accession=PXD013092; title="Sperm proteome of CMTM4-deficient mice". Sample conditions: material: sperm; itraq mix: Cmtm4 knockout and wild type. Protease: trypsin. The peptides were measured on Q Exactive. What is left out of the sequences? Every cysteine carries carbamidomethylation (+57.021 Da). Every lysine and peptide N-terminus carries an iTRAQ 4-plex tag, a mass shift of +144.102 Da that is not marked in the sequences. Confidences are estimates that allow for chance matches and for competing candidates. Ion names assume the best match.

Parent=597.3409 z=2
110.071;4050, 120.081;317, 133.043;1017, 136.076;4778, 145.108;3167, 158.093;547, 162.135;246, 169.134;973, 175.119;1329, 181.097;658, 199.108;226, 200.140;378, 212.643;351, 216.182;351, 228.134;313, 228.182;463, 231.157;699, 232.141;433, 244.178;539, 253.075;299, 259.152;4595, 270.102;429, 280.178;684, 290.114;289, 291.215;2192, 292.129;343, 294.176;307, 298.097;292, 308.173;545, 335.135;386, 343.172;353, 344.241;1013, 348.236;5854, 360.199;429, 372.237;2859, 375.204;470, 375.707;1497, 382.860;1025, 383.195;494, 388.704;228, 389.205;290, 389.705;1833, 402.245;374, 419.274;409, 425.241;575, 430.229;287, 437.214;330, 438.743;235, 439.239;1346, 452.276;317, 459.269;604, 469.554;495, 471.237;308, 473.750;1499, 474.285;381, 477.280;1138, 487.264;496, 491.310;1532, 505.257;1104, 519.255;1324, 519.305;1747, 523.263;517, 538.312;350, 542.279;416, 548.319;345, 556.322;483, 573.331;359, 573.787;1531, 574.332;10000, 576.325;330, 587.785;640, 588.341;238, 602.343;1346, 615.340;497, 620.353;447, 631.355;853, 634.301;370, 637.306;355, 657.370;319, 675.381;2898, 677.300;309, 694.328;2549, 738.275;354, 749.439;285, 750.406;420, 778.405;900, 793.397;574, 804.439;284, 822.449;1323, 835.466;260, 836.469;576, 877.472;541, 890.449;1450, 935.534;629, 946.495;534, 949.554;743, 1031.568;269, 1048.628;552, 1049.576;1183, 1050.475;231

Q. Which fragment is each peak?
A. [(120.081, "imm F"), (145.108, "intact tag"), (181.097, "int. TP-H2O"), (199.108, "int. TP"), (231.157, "a1"), (259.152, "b1"), (291.215, "y1"), (344.241, "a2"), (348.236, "y2"), (372.237, "b2"), (459.269, "y3-H2O"), (477.280, "y3"), (491.310, "a3"), (519.305, "b3"), (556.322, "y4-H2O"), (574.332, "y4"), (588.341, "parent-H2O^2+"), (602.343, "b4-H2O"), (620.353, "b4"), (657.370, "y5-H2O"), (675.381, "y5"), (804.439, "y6-H2O"), (822.449, "y6"), (935.534, "y7")]

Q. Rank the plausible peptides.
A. NLFTPEGK 99%

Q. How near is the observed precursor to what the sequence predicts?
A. The m/z should be 597.3421 in theory, so the error is -1.9 ppm.